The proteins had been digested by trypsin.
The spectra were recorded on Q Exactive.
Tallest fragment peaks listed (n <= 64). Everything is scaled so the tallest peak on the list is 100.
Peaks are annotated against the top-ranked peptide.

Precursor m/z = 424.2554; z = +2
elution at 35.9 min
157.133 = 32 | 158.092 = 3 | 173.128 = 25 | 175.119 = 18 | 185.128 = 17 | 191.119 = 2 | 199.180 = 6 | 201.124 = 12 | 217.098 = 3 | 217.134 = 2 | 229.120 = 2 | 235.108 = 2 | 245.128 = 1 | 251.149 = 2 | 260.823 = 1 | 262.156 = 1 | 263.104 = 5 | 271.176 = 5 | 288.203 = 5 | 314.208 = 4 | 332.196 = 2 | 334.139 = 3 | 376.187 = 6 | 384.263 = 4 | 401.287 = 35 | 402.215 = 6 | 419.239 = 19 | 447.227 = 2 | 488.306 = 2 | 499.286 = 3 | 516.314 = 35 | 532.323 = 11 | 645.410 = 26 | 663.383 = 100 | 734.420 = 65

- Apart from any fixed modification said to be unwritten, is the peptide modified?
  Negative.

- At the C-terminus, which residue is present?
  R, arginine.

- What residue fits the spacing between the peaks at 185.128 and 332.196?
  It works out to 147.068, which fits phenylalanine (F) (residue mass 147.068).

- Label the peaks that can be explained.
    175.119 y1
  288.203 y2
  401.287 y3
  516.314 y4
  663.383 y5
  734.420 y6
  185.128 b2
  332.196 b3
  447.227 b4
  158.092 y1-17
  271.176 y2-17
  384.263 y3-17
  499.286 y4-17
  157.133 a2
  201.124 internal DL-28
  229.120 internal DL
  235.108 internal FD-28
  263.104 internal FD
  334.139 internal AFD
  376.187 internal FDL

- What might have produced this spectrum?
  LAFDLIR
Confidence: 99%

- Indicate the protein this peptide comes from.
  Protein TPLATE (TPLATE, F4J8D3), residues 60 to 66 (not unique: other genes encoding it, 1).

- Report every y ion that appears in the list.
  y1, y2, y3, y4, y5 and y6.

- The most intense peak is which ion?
  m/z 663.383 represents y5, namely the last 5 residues (FDLIR), charge 1+.

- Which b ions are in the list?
  b2, b3 and b4.